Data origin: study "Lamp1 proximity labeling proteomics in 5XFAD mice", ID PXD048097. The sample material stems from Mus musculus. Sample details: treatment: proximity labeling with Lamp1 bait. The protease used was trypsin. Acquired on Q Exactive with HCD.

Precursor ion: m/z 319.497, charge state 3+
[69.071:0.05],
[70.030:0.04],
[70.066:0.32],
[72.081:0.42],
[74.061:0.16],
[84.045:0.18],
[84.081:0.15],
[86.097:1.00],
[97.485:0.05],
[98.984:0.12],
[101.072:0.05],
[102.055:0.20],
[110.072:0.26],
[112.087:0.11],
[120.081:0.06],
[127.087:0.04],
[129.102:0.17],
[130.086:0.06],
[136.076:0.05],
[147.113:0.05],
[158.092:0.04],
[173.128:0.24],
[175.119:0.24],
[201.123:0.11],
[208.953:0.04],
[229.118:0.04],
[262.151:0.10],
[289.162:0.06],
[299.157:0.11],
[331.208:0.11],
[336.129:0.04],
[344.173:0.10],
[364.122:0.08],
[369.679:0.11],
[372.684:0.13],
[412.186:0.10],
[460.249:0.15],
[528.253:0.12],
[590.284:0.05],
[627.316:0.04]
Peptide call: TVEVEHSR 99%
Formula: C39H65N13O15 | Theoretical neutral mass: 955.4723 Da | Share of listed intensity explained: 42% | Protein: Golgin subfamily A member 3 (Golga3, P55937) | Protein positions: 892-899 | Species: Mus musculus | Observed mass: 955.469 Da
What each peak is:
[69.071:0.05] = ?,
[70.030:0.04] = ?,
[70.066:0.32] = ?,
[72.081:0.42] = immonium V,
[74.061:0.16] = a1,
[84.045:0.18] = immonium E-H2O,
[84.081:0.15] = ?,
[86.097:1.00] = ?,
[97.485:0.05] = ?,
[98.984:0.12] = ?,
[101.072:0.05] = ?,
[102.055:0.20] = immonium E,
[110.072:0.26] = immonium H,
[112.087:0.11] = immonium R-NH3,
[120.081:0.06] = ?,
[127.087:0.04] = ?,
[129.102:0.17] = ?,
[130.086:0.06] = ?,
[136.076:0.05] = ?,
[147.113:0.05] = ?,
[158.092:0.04] = y1-NH3,
[173.128:0.24] = a2,
[175.119:0.24] = y1,
[201.123:0.11] = b2,
[208.953:0.04] = ?,
[229.118:0.04] = ?,
[262.151:0.10] = y2,
[289.162:0.06] = ?,
[299.157:0.11] = ?,
[331.208:0.11] = ?,
[336.129:0.04] = ?,
[344.173:0.10] = ?,
[364.122:0.08] = ?,
[369.679:0.11] = y6-H2O++,
[372.684:0.13] = ?,
[412.186:0.10] = ?,
[460.249:0.15] = ?,
[528.253:0.12] = y4,
[590.284:0.05] = ?,
[627.316:0.04] = y5